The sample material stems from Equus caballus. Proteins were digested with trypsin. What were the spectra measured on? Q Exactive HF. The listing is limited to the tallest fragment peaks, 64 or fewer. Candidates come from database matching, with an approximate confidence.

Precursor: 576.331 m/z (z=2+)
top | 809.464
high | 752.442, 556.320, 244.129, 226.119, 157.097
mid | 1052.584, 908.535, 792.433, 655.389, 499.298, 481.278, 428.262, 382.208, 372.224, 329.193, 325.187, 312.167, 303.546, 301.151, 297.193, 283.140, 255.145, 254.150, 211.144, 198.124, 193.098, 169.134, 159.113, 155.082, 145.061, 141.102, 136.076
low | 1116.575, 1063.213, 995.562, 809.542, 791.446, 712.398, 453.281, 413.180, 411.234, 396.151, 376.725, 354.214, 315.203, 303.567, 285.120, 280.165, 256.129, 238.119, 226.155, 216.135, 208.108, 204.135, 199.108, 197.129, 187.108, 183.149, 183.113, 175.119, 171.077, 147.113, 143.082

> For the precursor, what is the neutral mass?
1150.647 Da; that is (m/z − 1.00728) times 2.

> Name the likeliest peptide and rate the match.
1. VGSVGPVGAVGPR (confidence 99%)

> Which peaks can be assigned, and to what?
y1 +R (175.119); y3 +GP (329.193); y4 +V (428.262); y5 +A (499.298); y6 +G (556.320); y7 +V (655.389); y8 +P (752.442); y8^2 (376.725); y9 +G (809.464); y10 +V (908.535); y11 +S (995.562); y12 +G (1052.584); b2 +VG (157.097); b3 +S (244.129); y2-NH3 (255.145); y3-NH3 (312.167); y4-NH3 (411.234); y9-NH3 (792.433); b3-H2O (226.119); b4-H2O (325.187); b5-H2O (382.208); a3 (216.135); internal GS (145.061); internal GP (155.082); internal SV-CO (159.113); internal PV-CO (169.134); internal SV (187.108); internal PV (197.129); internal VGP (254.150); internal GSVG (301.151); internal PVGAVG (481.278)

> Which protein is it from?
Collagen type I alpha 2 chain (COL1A2, F6RTI8), residues 982 to 994.